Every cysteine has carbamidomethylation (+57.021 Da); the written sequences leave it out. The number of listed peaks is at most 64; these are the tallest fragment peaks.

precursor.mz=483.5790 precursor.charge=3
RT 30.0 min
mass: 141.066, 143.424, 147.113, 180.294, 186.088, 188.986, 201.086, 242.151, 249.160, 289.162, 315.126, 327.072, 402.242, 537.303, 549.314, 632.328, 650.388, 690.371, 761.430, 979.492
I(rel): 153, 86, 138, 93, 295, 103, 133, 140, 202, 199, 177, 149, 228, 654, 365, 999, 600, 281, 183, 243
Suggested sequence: GQAGREDSVFLNR
Estimated confidence: 90%
Elemental formula: C60H97N21O21
Precursor error: -1.1 ppm
Share of listed intensity explained: 43%
Backbone bonds with an ion: 5 of 12
Precursor neutral mass: 1447.715 Da
Residues whose order the peaks leave open: G1-Q2, A3-R5, E6-V9, N12-R13
Fragment matches: 186.09 is b2+ | 289.16 is y2+ | 402.24 is y3+ | 549.31 is y4+ | 632.33 is y11++ | 979.49 is y8+

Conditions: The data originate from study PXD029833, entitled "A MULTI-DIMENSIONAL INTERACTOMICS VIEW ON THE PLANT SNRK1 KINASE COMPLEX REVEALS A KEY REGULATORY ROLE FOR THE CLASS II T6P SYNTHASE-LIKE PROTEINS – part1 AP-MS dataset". In terms of species, the sample is from Arabidopsis thaliana. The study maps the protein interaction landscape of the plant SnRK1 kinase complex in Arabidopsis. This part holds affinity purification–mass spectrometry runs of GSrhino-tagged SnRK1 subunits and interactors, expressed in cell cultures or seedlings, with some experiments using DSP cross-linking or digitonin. The peptides come from proteins digested with trypsin.